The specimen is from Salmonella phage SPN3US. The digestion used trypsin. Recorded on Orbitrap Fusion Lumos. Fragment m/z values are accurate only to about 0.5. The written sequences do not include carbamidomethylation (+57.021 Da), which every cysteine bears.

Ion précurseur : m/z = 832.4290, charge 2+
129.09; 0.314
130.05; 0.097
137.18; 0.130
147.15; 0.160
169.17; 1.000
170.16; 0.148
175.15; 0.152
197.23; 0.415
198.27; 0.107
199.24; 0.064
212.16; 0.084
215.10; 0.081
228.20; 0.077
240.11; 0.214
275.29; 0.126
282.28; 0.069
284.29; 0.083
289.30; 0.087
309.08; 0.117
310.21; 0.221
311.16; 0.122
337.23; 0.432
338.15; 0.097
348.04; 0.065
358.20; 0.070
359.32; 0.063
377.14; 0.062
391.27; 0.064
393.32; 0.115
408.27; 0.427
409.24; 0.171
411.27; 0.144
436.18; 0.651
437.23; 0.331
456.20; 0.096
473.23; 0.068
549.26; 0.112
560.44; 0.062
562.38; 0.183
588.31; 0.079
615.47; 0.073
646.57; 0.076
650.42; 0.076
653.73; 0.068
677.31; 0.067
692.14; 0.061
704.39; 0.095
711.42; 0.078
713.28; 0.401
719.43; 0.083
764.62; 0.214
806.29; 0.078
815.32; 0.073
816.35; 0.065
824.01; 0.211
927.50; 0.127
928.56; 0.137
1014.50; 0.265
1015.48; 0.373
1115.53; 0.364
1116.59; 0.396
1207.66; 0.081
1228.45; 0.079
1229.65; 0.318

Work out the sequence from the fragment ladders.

For the precursor at m/z 832.4290 in charge state 2+, the neutral mass is 1662.843 Da.

y series | from C-terminus | start H2O + H+ (19.018):
y1 147.15: +128.13 = K/Q
y2 275.29: +128.14 = K/Q
y ion 562.38: +287.09 = perhaps M + R, or T + W (order unknown)
y ion 677.31: +114.93 = D
y ion 764.62: +87.31 = S
y ion 927.50: +162.88 = Y
y ion 1014.50: +87.00 = S
y ion 1115.53: +101.03 = T
End of the y ladder to MH+: 548.32 = an unassigned stretch

b-ion ladder, read starting at the N-terminus, from a single proton (1.007):
b ion 240.11: +239.10 = an unassigned stretch
b ion 337.23: +97.12 = P
b ion 436.18: +98.95 = V
b ion 549.26: +113.08 = L/I
b ion 650.42: +101.16 = T

Combined: <239.10>PVLTSYSD<287.09>(K/Q)(K/Q). These steps give only the mass of each gap. Each L may be isoleucine.

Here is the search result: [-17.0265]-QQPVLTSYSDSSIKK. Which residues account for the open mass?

[-17.0265]-QQ weighs 239.091, for the gap of 239.10.
SSI weighs 287.148, for the gap of 287.09.
The peptide's calculated mass is 1662.846 Da.

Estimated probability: 0.99
Peak labels:
129.09	y_1-H2O
147.15	y_1
212.16	a_2
240.11	b_2
275.29	y_2
309.08	a_3
337.23	b_3
408.27	a_4
436.18	b_4
549.26	b_5
562.38	y_5
650.42	b_6
677.31	y_6
713.28	y_13 2+
719.43	b_7-H2O
764.62	y_7
927.50	y_8
1014.50	y_9
1115.53	y_10